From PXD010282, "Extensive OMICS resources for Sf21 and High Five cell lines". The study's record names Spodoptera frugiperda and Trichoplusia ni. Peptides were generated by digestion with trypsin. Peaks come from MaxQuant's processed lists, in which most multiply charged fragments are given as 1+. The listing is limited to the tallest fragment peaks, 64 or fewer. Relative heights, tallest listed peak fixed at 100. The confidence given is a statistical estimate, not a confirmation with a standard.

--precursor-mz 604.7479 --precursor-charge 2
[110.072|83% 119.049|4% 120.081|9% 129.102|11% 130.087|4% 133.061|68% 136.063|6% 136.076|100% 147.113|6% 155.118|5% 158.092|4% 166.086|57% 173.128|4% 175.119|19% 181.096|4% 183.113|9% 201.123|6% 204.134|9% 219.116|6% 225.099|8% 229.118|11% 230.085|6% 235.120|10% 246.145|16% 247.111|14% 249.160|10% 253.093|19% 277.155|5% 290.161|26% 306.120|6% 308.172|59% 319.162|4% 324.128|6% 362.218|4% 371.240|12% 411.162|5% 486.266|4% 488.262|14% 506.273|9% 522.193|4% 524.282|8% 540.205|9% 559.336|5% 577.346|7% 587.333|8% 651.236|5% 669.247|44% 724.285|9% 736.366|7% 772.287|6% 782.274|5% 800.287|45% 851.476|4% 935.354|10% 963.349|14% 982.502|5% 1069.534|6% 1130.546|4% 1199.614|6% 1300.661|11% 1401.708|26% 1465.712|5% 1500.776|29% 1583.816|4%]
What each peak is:
133.061	y1
246.145	y2
253.093	b2
324.128	b3
411.162	b4
540.205	b5
669.247	b6
800.287	b7
963.349	b8
229.118	y2-NH3
306.120	b3-H2O
522.193	b5-H2O
651.236	b6-H2O
782.274	b7-H2O
225.099	a2
772.287	a7
935.354	a8
249.160	int YL-CO
277.155	int YL
110.072	immonium H
136.076	immonium Y
Sequence: HDASEEMYLN 99%
PTMs: none; Precursor error: -0.3 ppm; Backbone bonds with an ion: 8 of 9; Residues whose order the peaks leave open: H1-D2